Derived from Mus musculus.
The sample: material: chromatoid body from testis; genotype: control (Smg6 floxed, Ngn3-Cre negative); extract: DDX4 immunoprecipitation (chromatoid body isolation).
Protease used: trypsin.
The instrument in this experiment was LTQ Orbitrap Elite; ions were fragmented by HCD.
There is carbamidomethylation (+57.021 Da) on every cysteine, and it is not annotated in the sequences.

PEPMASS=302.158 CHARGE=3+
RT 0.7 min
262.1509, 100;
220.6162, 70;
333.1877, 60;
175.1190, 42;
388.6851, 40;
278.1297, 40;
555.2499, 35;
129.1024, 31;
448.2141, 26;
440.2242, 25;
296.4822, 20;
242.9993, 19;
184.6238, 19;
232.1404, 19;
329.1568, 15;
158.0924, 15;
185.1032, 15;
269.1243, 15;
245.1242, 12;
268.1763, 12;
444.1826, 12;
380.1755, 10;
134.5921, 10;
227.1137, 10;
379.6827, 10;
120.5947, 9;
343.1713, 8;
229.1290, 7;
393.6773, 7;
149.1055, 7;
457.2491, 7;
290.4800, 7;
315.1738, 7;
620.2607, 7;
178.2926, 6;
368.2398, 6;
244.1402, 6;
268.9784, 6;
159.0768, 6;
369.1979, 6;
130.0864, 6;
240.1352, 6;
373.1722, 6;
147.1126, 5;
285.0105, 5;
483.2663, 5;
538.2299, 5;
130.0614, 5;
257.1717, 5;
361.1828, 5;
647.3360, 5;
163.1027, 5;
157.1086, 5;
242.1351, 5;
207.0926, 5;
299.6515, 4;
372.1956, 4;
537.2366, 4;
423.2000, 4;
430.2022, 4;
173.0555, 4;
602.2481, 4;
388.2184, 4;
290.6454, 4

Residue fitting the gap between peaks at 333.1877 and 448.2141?
With a residue mass of 115.0269, aspartate (D) matches the gap of 115.0264.

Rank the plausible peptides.
1. KRGDDASR [almost certain, 99%]

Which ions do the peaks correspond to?
| m/z | ion |
|---|---|
| 175.1190 | y1+ |
| 262.1509 | y2+ |
| 333.1877 | y3+ |
| 448.2141 | y4+ |
| 620.2607 | y6+ |
| 388.6851 | y7++ |
| 457.2491 | b4+ |
| 229.1290 | b4++ |
| 157.1086 | y1-H2O+ |
| 158.0924 | y1-NH3+ |
| 244.1402 | y2-H2O+ |
| 245.1242 | y2-NH3+ |
| 315.1738 | y3-H2O+ |
| 430.2022 | y4-H2O+ |
| 602.2481 | y6-H2O+ |
| 379.6827 | y7-H2O++ |
| 380.1755 | y7-NH3++ |
| 268.1763 | b2-NH3+ |
| 134.5921 | b2-NH3++ |
| 163.1027 | b3-NH3++ |
| 440.2242 | b4-NH3+ |
| 220.6162 | b4-NH3++ |
| 555.2499 | b5-NH3+ |
| 278.1297 | b5-NH3++ |
| 296.4822 | prec-NH3+++ |
| 159.0768 | int AS |
| 173.0555 | int GD |
| 329.1568 | int RGD |
| 444.1826 | int RGDD |

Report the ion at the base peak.
The peak at m/z 262.1509 comes from y2+, that is, the last 2 residues (SR), charge 1+.